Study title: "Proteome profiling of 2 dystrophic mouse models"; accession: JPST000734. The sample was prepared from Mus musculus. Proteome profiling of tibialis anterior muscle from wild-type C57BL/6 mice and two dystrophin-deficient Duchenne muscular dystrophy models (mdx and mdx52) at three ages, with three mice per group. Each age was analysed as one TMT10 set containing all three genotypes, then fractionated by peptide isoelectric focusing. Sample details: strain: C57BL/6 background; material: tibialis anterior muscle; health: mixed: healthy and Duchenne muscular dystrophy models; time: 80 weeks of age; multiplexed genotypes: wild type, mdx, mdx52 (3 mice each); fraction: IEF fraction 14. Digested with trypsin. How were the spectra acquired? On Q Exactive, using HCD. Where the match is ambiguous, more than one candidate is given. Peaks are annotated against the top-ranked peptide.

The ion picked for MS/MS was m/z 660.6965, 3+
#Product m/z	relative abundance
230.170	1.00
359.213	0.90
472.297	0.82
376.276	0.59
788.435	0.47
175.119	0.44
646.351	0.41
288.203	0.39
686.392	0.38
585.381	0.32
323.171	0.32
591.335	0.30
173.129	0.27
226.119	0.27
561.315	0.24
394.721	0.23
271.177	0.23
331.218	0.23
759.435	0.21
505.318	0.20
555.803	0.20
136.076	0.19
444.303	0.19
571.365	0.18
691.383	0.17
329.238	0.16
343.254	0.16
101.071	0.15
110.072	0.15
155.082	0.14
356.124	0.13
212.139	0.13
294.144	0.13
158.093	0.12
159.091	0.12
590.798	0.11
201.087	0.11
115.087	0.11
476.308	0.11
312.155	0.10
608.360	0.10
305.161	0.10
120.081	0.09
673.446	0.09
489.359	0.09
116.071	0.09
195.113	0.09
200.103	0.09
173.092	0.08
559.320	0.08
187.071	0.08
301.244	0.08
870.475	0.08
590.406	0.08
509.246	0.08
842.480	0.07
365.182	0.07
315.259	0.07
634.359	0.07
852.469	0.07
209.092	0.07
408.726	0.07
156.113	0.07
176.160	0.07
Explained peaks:
y1+ +K[TMT6plex] 376.28
y2+ +E 505.32
y3+ +E 634.36
y4+ +G 691.38
y5+ +P 788.44
y5++ 394.72
y8++ +PPQ 555.80
b1+ +[TMT6plex]-I 343.25
b3+ +LD 571.37
b4+ +D 686.39
b6+ +PS 870.48
b6-H2O+ 852.47
a1+ 315.26
a6+ 842.48
internal PPQ 323.17
imm Q 101.07
tag ion 230.17
Peptide call: [TMT6plex]-ILDDPSPPQPGEEK[TMT6plex]
Probability: 99%
Close rivals: none found
Modifications: a TMT 6/10/11-plex tag on the N-terminus and a TMT 6/10/11-plex tag on K14 | Elemental formula: C82[13C]8H144N18[15N]2O29 | Precursor mass error: +3.0 ppm | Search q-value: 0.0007 | Source protein: Carnitine O-palmitoyltransferase 1, muscle isoform (Cpt1b, Q924X2) | Position in protein: 367-380 | Observed mass: 1979.068 Da | Order taken from the database: L2-D3, P5-S6, P7-Q9